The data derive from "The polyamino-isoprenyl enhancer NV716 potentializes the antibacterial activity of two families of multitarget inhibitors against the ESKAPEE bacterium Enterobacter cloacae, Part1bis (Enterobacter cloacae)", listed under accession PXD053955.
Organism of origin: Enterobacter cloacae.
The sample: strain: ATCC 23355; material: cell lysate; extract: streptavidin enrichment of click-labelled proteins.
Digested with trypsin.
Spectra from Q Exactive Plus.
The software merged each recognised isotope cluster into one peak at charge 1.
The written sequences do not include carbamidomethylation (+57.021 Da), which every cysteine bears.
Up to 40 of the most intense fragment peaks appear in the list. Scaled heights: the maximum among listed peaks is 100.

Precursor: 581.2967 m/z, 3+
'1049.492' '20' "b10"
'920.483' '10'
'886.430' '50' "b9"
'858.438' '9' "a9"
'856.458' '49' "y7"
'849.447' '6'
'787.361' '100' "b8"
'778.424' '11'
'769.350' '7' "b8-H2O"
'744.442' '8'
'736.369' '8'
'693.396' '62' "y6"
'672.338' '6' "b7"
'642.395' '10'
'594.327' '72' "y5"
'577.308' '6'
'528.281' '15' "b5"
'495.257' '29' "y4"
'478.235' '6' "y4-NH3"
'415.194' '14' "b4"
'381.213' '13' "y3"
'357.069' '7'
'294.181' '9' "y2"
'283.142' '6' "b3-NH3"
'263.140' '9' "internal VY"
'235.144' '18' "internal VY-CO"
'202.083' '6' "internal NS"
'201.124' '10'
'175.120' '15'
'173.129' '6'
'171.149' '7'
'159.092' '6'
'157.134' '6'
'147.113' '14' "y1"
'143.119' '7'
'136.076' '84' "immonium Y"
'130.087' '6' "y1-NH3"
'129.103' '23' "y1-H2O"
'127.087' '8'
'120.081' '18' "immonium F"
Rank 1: KGNDIGSDVYVVNSFK - confident, 99%
Modifications: none | Formula: C77H120N20O26 | Calculated monoisotopic mass: 1740.8683 Da